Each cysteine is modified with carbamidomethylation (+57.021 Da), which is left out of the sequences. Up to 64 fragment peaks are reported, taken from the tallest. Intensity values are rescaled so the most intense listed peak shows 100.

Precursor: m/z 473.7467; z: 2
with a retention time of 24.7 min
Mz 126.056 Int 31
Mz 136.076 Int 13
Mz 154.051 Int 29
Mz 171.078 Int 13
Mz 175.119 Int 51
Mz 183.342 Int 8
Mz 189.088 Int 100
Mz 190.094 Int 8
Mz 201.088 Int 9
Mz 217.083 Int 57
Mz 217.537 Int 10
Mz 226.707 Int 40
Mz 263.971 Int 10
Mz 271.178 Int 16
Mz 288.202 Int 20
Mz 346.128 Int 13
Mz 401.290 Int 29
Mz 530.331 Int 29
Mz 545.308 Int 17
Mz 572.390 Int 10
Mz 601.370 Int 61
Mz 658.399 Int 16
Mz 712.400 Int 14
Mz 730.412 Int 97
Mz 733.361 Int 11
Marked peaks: 175.119: y1 +R | 288.202: y2 +I | 401.290: y3 +I | 530.331: y4 +E | 601.370: y5 +A | 730.412: y6 +E | 217.083: b2 +SE | 346.128: b3 +E | 271.178: y2-NH3 | 712.400: y6-H2O | 189.088: a2 | 201.088: internal-EA | 190.094: a2 M+1
Match: SEEAEIIR
Confidence: near certain, 99%
Mods: none | Monoisotopic mass: 945.4767 Da | Mass error: +2.2 ppm | Bonds covered: 6 of 7 | Source protein: Poly [ADP-ribose] polymerase 1 (PARP1, P09874) | Position in protein: 808-815 | Precursor neutral mass: 945.479 Da | Termini: one end was not made by the enzyme | Order not shown by the fragments: S1-E2

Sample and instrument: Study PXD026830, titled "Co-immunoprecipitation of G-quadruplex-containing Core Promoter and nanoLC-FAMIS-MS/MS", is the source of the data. The sample derives from Homo sapiens. Sample conditions: strain: HEK293T; material: nuclear extract; extract: pull-down with biotinylated G4-containing core promoter DNA; treatment: vehicle (DMSO). Protease for the digest: trypsin. These are HCD spectra acquired on Orbitrap Exploris 480.